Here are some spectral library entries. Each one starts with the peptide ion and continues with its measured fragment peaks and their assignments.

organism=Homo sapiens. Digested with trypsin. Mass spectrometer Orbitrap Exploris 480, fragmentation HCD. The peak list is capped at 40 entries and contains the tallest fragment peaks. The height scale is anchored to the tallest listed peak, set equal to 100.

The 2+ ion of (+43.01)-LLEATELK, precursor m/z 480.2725
120.080 5
129.102 100 a1
130.086 6 y1-NH3
136.075 10
147.113 12 y1
157.097 69 b1
173.092 4 AT internal
175.118 3
199.180 33
213.087 3 TE-H2O internal
215.139 7 LE-CO internal
225.160 9
227.015 5
227.175 10
231.097 7 TE internal
242.186 5 a2
243.133 10 LE internal
260.196 27 y2
270.181 9 b2
284.124 11 EAT-H2O internal
302.134 9 EAT internal
314.171 4 LEA internal
344.180 4 TEL internal
371.230 6 a3
389.236 6 y3
395.155 5
397.207 4
399.222 3 b3
413.165 8
415.217 4 LEAT internal
431.176 8 EATE internal
490.286 13 y4
526.249 6
543.312 4 y5-H2O
544.255 6
561.322 31 y5
583.393 10
672.354 14 y6-H2O
690.365 56 y6
803.450 38 y7
How sure: 0.90